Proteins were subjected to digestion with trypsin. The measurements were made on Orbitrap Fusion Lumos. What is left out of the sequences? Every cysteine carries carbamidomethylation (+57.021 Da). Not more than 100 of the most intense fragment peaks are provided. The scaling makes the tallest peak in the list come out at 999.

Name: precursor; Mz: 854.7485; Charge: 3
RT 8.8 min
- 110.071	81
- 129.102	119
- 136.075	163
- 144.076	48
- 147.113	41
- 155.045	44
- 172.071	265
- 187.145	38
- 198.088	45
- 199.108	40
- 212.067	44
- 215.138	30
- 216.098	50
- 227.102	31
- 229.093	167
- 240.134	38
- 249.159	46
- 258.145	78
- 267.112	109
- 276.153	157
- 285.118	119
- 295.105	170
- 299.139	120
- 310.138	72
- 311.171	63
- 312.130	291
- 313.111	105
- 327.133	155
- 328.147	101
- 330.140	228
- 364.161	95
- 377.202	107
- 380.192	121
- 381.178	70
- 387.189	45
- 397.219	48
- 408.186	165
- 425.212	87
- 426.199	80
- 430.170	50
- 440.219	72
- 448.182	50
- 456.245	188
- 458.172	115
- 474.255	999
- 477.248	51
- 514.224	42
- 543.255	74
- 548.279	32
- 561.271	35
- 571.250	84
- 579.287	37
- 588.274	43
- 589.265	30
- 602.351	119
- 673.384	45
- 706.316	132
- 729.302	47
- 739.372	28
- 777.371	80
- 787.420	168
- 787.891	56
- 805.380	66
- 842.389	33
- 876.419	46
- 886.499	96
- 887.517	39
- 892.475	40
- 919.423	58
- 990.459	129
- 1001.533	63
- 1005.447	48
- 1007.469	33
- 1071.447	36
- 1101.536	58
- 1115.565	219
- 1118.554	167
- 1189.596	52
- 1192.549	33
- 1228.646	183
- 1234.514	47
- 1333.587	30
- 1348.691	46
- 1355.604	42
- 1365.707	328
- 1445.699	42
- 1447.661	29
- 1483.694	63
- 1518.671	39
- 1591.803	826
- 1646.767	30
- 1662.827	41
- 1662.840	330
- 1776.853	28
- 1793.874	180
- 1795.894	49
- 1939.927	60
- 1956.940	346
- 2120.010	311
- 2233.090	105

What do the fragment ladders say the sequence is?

The uncharged mass of the precursor at m/z 854.7485 (3+) is 2561.224 Da.

Starting from water plus a proton (19.018), the y series reads from the C-terminus:
y1 147.113: +128.095 = K
y2 276.153: +129.040 = E
y3 377.202: +101.049 = T
y4 474.255: +97.053 = P
y5 602.351: +128.096 = K
y6 673.384: +71.033 = A
y7 787.420: +114.036 = N
y8 886.499: +99.079 = V
y9 1001.533: +115.034 = D
y10 1115.565: +114.032 = N
y11 1228.646: +113.081 = L/I
y12 1365.707: +137.061 = H
y14 1591.803: +226.096 = possibly E + P (order not shown)
y15 1662.840: +71.037 = A
y16 1793.874: +131.034 = M
y17 1956.940: +163.066 = Y
y18 2120.010: +163.070 = Y
y19 2233.090: +113.080 = L/I
Beyond the last y ion, up to the whole peptide (MH+): 329.14 = a gap, left open

b series | from N-terminus | start H+ (1.007):
b2 172.071: +171.064 = possibly G + N (order not shown)
b3 229.093: +57.022 = G
b4 330.140: +101.047 = T
b 1447.661: +1117.521 = a gap, left open

Result: [gap 171.064]GTLYYMA[gap 226.096]HLNDVNAKPTEK, incomplete where a mass is shown. L is written for L/I.

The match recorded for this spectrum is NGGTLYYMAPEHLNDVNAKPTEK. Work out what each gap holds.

NG weighs 171.064, for the gap of 171.064.
PE weighs 226.095, for the gap of 226.096.
Total: 2561.222 Da calculated, 2561.224 Da from the precursor.

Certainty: high
Peak identities: 110.07 imm H, 129.10 y1-H2O, 136.08 imm Y, 144.08 a2, 147.11 y1, 155.05 b2-NH3, 172.07 b2, 187.15 int. TL-CO, 198.09 int. GGT-H2O, 199.11 int. PT, 212.07 b3-NH3, 215.14 int. TL, 216.10 int. GGT, 227.10 int. PE, 229.09 b3, 258.15 y2-H2O, 276.15 y2, 299.14 int. YY-CO, 310.14 int. PTE-H2O, 312.13 b4-H2O, 313.11 b4-NH3, 327.13 int. YY, 328.15 int. PTE, 330.14 b4, 364.16 int. PEH, 377.20 y3, 380.19 int. EHL, 425.21 b5-H2O, 426.20 b5-NH3, 440.22 int. LYY, 456.25 y4-H2O, 458.17 int. YYM, 474.26 y4, 477.25 int. PEHL, 588.27 b6-H2O, 589.27 b6-NH3, 602.35 y5, 673.38 y6, 706.32 int. PEHLND, 739.37 y13-NH3^2, 787.42 y7, 787.89 y14-NH3^2, 886.50 y8, 1001.53 y9, 1115.57 y10, 1228.65 y11, 1348.69 y12-NH3, 1365.71 y12, 1447.66 b13, 1591.80 y14, 1662.84 y15, 1776.85 y16-NH3, 1793.87 y16, 1939.93 y17-NH3, 1956.94 y17, 2120.01 y18, 2233.09 y19